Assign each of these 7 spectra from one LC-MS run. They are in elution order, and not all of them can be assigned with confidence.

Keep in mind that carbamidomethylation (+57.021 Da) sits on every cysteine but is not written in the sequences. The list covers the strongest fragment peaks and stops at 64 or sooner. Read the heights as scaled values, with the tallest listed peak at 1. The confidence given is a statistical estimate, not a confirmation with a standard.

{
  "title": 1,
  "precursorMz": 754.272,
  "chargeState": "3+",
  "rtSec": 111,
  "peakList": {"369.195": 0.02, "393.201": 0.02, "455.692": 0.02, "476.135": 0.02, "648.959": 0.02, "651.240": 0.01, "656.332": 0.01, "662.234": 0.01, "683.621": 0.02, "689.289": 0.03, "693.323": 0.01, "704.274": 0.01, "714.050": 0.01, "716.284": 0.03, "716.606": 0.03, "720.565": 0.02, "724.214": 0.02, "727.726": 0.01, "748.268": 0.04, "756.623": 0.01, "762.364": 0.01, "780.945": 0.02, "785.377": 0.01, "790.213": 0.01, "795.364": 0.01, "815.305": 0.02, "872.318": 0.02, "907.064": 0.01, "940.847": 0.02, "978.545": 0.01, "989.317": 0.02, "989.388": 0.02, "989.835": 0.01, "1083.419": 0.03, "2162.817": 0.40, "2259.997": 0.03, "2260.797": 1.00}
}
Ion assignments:
- 2260.797: p
- 748.268: p-H2O+++
- 716.284: y(12)++
- 393.201: y(6)++
- 989.317: b(16)++
- 656.332: y(5)
- 785.377: y(6)
Match: KDDS[+79.9663]HS[+79.9663]AEDSEDEKEDHK (25%) / KDDS[+79.9663]HSAEDS[+79.9663]EDEKEDHK (20%) / KDDSHS[+79.9663]AEDS[+79.9663]EDEKEDHK (15%)
Localization is not certain.
Precursor neutral mass: 2259.794 Da

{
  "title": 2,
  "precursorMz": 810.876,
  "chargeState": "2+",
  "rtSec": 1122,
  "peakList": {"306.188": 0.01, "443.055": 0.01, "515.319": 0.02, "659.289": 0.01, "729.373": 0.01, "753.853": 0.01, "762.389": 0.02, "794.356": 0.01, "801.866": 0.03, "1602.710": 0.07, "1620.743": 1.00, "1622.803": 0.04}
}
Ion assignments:
- 1620.743: p
- 801.866: p-H2O++
- 515.319: y(5)
- 753.853: y(12)++
Match: NY[+79.9663]TAYRQEPIASK (30%) / NYTAY[+79.9663]RQEPIASK (25%) / NYT[+79.9663]AYRQEPIASK (5%)
Localization is not certain.
Precursor neutral mass: 1619.737 Da

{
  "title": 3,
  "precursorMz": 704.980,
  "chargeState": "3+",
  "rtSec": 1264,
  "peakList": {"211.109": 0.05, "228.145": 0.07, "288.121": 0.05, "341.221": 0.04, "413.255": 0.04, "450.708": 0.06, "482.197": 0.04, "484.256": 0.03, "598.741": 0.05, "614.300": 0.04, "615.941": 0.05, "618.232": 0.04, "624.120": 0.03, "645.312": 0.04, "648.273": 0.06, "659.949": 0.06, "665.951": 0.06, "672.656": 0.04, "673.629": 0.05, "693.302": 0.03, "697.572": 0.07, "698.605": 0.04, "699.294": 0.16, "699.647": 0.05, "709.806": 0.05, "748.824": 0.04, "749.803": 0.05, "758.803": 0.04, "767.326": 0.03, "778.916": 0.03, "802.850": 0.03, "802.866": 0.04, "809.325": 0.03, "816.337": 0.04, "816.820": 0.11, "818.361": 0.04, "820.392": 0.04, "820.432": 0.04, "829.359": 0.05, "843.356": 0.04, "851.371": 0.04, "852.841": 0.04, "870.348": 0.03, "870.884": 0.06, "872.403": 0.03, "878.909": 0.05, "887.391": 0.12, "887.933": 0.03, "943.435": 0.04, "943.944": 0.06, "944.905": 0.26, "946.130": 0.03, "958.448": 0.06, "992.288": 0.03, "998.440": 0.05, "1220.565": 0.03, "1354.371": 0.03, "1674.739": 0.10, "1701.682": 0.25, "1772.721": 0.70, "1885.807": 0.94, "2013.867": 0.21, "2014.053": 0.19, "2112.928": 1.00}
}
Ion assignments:
- 2112.928: p
- 1885.807: y(15)
- 1772.721: y(14)
- 1701.682: y(13)
- 2013.867: y(16)
- 1674.739: y(14)-H3PO4
- 958.448: y(16)-H3PO4++
- 998.440: y(16)-H2O++
- 749.803: y(11)-H2O++
- 211.109: b(2)-NH3
- 341.221: b(3)
- 758.803: y(11)++
Match: VQIAANEET[+79.9663]QEREEQMK (90%)
Monoisotopic mass: 2111.9195 Da | Backbone bonds with an ion: 5 of 16 | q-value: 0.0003 | Species: Homo sapiens | Precursor neutral mass: 2111.918 Da | Order not shown by the fragments: A5-N6, E7-K17

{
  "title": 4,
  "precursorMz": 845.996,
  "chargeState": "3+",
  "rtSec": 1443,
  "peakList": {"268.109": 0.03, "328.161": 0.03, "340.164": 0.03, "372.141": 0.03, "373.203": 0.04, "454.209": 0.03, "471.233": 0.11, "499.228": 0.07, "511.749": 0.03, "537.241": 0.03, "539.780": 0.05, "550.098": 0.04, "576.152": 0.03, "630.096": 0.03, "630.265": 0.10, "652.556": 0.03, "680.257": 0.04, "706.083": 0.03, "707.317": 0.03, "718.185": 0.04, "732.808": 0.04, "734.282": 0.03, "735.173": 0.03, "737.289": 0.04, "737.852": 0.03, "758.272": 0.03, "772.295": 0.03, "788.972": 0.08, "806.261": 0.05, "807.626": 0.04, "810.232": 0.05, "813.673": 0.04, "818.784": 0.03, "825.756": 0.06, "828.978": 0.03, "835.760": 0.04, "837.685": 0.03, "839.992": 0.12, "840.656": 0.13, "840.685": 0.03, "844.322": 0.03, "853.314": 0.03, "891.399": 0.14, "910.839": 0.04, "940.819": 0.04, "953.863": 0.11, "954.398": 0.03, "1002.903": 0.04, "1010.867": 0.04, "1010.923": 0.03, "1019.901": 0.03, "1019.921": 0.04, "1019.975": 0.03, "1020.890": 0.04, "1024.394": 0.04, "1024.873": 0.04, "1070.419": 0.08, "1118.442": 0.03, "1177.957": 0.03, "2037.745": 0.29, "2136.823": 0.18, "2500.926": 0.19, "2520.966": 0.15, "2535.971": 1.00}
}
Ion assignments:
- 2535.971: p
- 2037.745: y(17)
- 2136.823: y(18)
- 891.399: y(9)
- 839.992: p-H2O+++
- 471.233: a(5)
- 953.863: y(16)++
- 630.265: b(6)
- 788.972: y(20)+++
- 499.228: b(5)
- 1020.890: b(18)-H2O++
- 1010.867: y(17)-NH3++
- 268.109: b(3)-H2O
- 707.317: y(7)
- 576.152: int MSNY[+79.9663]
- 844.322: y(14)-H2O++
- 853.314: y(14)++
- 328.161: int NNV
Match: GNNNVMSNY[+79.9663]EAY[+79.9663]KPSTGAMGDR (80%) / GNNNVMS[+79.9663]NYEAY[+79.9663]KPSTGAMGDR (5%)
Localization is not certain.
Species: Homo sapiens | Precursor neutral mass: 2534.966 Da

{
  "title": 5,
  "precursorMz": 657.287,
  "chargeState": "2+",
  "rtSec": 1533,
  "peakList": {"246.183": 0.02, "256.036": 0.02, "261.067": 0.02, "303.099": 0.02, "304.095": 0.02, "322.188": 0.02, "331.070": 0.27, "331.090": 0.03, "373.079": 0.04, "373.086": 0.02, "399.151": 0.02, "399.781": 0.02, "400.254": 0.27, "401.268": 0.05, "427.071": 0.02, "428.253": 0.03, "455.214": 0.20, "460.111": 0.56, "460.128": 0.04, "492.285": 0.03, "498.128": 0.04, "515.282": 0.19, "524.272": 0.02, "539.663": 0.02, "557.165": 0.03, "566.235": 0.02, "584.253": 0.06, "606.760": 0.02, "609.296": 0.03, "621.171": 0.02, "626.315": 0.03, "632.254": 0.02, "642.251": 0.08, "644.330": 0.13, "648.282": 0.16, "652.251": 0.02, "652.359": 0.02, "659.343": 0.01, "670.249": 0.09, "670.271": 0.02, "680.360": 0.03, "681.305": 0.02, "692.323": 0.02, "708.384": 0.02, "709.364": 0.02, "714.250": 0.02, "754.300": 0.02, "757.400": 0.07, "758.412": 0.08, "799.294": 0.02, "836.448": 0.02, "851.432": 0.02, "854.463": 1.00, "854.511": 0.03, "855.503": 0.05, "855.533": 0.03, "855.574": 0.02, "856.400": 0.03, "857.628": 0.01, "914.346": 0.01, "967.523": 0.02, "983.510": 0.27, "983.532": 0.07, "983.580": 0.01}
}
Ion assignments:
- 854.463: y(8)
- 460.111: b(3)
- 331.070: b(2)
- 983.510: y(9)
- 400.254: y(4)
- 455.214: int PLED
- 515.282: y(5)
- 648.282: p-H2O++
- 644.330: y(6)
- 670.249: b(5)
- 642.251: a(5)
- 757.400: y(7)
- 373.079: int Y[+79.9663]E
- 626.315: y(6)-H2O
- 557.165: b(4)
- 246.183: y(2)
- 799.294: b(6)
- 399.151: int EDPG
- 836.448: y(8)-H2O
- 652.251: b(5)-H2O
Match: SY[+79.9663]EPLEDPGVK (99%)
Monoisotopic mass: 1312.5588 Da | Backbone bonds with an ion: 7 of 10 | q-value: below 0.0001 | Species: Homo sapiens | Precursor neutral mass: 1312.559 Da | Order not shown by the fragments: S1-Y2, P8-G9, V10-K11

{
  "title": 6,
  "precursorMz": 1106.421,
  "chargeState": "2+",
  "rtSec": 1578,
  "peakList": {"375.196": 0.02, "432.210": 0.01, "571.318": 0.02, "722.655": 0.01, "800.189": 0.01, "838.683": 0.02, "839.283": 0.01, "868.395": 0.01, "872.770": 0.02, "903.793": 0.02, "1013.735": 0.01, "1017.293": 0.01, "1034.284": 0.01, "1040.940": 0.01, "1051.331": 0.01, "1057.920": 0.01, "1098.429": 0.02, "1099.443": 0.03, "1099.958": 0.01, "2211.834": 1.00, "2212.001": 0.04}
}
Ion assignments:
- 2211.834: p
- 571.318: y(5)
- 375.196: y(3)
Match: FYDANY[+79.9663]DGKEY[+79.9663]DPVEAR (30%) / FY[+79.9663]DANYDGKEY[+79.9663]DPVEAR (20%) / FY[+79.9663]DANY[+79.9663]DGKEYDPVEAR (10%)
Localization is not certain.
Precursor neutral mass: 2210.827 Da

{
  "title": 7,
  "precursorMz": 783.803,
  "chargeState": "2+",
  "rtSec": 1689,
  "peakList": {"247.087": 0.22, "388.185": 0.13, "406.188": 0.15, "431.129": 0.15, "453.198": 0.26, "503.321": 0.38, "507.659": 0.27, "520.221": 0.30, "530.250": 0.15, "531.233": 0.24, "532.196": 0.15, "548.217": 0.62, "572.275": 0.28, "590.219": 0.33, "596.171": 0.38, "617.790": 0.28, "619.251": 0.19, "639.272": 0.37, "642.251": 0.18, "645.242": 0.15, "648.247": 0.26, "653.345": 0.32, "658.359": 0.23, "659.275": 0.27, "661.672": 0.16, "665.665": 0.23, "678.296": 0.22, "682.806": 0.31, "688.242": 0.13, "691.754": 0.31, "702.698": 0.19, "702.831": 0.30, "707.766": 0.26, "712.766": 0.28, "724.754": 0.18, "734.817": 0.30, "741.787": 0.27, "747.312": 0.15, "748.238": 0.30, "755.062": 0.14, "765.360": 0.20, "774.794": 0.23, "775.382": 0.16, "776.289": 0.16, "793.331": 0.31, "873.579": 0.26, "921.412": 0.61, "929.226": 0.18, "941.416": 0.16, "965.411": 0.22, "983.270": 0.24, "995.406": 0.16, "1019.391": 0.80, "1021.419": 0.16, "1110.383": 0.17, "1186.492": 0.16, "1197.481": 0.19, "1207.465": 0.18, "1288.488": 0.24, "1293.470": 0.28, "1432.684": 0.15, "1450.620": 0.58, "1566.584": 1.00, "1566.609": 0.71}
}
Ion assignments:
- 1019.391: y(8)
- 1566.609: p
- 548.217: b(5)
- 921.412: y(8)-H3PO4
- 590.219: y(9)++
- 734.817: p-H3PO4++
- 520.221: a(5)
- 1293.470: y(10)
- 388.185: b(4)
- 688.242: y(5)
Match: SSVNCPFSS[+79.9663]QDMK (85%) / SSVNCPFS[+79.9663]SQDMK (5%)
Localization is not certain.
Monoisotopic mass: 1565.5891 Da | Backbone bonds with an ion: 4 of 12 | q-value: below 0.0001 | Species: Homo sapiens | Precursor neutral mass: 1565.591 Da | Order not shown by the fragments: S1-V3, P6-S8, S9-K13

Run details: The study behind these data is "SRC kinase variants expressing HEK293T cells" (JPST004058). Source organism: Homo sapiens. Recorded for this sample: strain: HEK293T; material: cell lysate; extract: TiO2 phosphopeptide enrichment. The digesting enzyme was trypsin.